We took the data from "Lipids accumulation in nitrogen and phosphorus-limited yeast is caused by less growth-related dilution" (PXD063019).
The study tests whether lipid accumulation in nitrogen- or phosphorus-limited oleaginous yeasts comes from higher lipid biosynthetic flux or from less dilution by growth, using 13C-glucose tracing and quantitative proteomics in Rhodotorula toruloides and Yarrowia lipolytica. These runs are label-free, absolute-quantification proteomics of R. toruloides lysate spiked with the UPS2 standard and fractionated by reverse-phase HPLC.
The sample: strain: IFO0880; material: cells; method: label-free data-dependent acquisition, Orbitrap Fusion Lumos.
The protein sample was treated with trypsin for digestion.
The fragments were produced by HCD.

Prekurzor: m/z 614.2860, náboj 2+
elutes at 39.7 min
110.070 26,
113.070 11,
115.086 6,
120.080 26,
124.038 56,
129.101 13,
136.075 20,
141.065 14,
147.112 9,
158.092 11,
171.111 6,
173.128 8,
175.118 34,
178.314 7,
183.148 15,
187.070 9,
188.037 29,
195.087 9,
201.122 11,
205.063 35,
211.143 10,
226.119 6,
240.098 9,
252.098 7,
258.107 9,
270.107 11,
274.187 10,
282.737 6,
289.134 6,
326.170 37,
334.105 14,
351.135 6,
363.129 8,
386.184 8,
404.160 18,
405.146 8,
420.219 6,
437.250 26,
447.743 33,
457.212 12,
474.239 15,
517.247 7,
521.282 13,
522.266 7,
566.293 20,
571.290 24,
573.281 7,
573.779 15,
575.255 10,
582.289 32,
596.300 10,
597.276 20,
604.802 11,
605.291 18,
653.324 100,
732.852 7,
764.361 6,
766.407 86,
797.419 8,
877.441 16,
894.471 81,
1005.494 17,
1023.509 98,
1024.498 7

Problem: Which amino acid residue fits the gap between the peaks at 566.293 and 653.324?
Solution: A residue mass of 87.032, that of serine (S), matches the observed gap of 87.031.

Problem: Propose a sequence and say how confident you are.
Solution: GM[+15.9949]EQLSEYVR (99%)

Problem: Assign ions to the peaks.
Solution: 136.075 [immonium Y] | 141.065 [b2-CH4SO] | 158.092 [y1-NH3] | 173.128 [internal LS-CO] | 175.118 [y1] | 201.122 [internal LS] | 205.063 [b2] | 240.098 [internal EQ-H2O] | 258.107 [internal EQ] | 270.107 [b3-CH4SO] | 274.187 [y2] | 334.105 [b3] | 405.146 [internal M[+15.9949]EQ] | 420.219 [y3-NH3] | 437.250 [y3] | 447.743 [y7²⁺] | 566.293 [y4] | 575.255 [b5] | 582.289 [parent-CH4SO²⁺] | 605.291 [parent-H2O²⁺] | 653.324 [y5] | 766.407 [y6] | 877.441 [y7-NH3] | 894.471 [y7] | 1005.494 [y8-H2O] | 1023.509 [y8]